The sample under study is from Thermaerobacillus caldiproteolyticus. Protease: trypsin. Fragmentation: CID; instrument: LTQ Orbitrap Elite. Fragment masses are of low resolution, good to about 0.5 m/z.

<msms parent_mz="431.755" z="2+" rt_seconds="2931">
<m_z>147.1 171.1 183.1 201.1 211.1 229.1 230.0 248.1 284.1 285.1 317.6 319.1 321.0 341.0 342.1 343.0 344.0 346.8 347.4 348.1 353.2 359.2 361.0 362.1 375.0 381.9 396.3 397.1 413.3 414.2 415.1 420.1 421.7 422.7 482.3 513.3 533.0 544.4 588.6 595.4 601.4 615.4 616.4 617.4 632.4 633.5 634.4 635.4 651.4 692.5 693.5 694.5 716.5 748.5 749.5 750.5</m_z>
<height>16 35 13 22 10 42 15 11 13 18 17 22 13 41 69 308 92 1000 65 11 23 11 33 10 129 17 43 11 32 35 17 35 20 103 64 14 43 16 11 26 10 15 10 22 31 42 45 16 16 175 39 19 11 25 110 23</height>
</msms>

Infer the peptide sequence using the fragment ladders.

From precursor m/z 431.755 and charge 2+, the neutral mass comes to 861.495 Da.

y series from the C-terminal end, starting value H2O + H+ (19.018):
y(n) 319.1: +300.1 = a mass that would fit H + Y, or N + W
y(n) 482.3: +163.2 = Y
y(n) 595.4: +113.1 = L/I
y(n) 692.5: +97.1 = P
y(n) 749.5: +57.0 = G
From the final y ion to the full peptide (MH+): 113.0 = L/I

What the steps support is LGPLY(300.1 Da); they leave the rest open. Read L as L or I.

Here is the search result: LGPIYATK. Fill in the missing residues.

300.1 Da is ATK, whose residues add up to 300.180.
The whole peptide comes to 861.496 Da, against 861.495 measured.

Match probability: 99%
Peak assignments:
| m/z | ion |
|---|---|
| 346.8 | y6²⁺ |
| 692.5 | y6 |
| 375.0 | y7²⁺ |
| 749.5 | y7 |
| 422.7 | p-H2O²⁺ |
| 482.3 | y4 |
| 693.5 | y6 iso1 |
| 171.1 | b2 |
| 595.4 | y5 |
| 750.5 | y7 iso1 |
| 319.1 | y3 |